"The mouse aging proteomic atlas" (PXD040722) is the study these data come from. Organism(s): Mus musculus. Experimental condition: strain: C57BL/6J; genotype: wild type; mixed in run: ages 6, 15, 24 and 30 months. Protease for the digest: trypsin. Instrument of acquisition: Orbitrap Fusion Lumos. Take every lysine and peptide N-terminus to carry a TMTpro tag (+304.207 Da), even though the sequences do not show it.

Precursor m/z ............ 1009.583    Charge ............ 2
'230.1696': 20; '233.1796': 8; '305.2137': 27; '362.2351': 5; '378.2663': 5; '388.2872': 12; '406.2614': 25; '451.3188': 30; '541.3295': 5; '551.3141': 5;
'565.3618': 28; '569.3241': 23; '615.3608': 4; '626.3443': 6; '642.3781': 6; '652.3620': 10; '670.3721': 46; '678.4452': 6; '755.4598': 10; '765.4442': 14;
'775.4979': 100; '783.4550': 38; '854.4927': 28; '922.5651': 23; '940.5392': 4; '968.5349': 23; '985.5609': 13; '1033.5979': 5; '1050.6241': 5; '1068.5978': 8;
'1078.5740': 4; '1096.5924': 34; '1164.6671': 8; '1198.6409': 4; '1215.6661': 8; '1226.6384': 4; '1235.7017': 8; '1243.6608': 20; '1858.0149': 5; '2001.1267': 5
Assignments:
- y4, 775.4979
- b3, 670.3721
- b4, 783.4550
- b7, 1096.5924
- y1, 451.3188
- y2, 565.3618
- b5, 854.4927
- tag ion, 305.2137
- b1, 406.2614
- b6, 968.5349
- b2, 569.3241
- y5, 922.5651
- b8, 1243.6608
- b4-H2O, 765.4442
- a4, 755.4598
- b3-H2O, 652.3620
- y8, 1235.7017
- y7, 1164.6671
- a8, 1215.6661
- a7, 1068.5978
- y3, 678.4452
- a3, 642.3781
- a2, 541.3295
- y6-NH3, 1033.5979
- a1, 378.2663
- b2-H2O, 551.3141
- y6, 1050.6241
- b7-H2O, 1078.5740
- a6, 940.5392
- b8-NH3, 1226.6384
Hits:
1) TYTIANQFPLNK (99%)
PTMs: only the fixed ones
Chemical formula: C81[13C]14H150N18[15N]4O25
Calculated mass: 2017.1494 Da
Explained intensity: 87%
Bonds covered: 11 of 11
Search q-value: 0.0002
Species: Mus musculus
Residues whose order the peaks leave open: none